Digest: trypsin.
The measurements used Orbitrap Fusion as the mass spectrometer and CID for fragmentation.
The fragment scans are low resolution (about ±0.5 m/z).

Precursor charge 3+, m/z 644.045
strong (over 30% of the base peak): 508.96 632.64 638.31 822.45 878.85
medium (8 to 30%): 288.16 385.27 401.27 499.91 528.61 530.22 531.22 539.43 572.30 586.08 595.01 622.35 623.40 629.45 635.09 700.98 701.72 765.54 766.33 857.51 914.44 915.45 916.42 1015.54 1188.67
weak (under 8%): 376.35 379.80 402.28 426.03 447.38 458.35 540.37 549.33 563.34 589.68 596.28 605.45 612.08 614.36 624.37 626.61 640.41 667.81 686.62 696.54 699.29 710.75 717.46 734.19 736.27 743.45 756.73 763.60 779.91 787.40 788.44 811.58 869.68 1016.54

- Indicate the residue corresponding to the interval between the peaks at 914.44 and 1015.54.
  A residue mass of 101.05, that of threonine (T), matches the observed gap of 101.10.

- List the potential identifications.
  1. [TMT6plex]-PVLTFQTGDVLELLR	99%

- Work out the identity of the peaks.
    288.16 y(2)
  401.27 y(3)
  530.22 y(4)
  857.51 y(7)
  914.44 y(8)
  1015.54 y(9)
  572.30 y(10)++
  696.54 y(12)++
  539.43 b(3)
  640.41 b(4)
  787.40 b(5)
  508.96 b(7)++
  1188.67 b(9)
  595.01 b(9)++
  700.98 b(11)++
  765.54 b(12)++
  822.45 b(13)++
  878.85 b(14)++
  622.35 b(4)-H2O
  499.91 b(7)-H2O++ or y(9)-NH3++
  638.31 p-H2O+++
  402.28 y(3) isotope
  531.22 y(4) isotope
  540.37 b(3) isotope
  788.44 b(5) isotope

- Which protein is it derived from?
  Guanine nucleotide exchange factor VAV2 (VAV2, P52735), residues 607 to 621.

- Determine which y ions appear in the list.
  y2, y3, y4, y7, y8, y9, y10 and y12.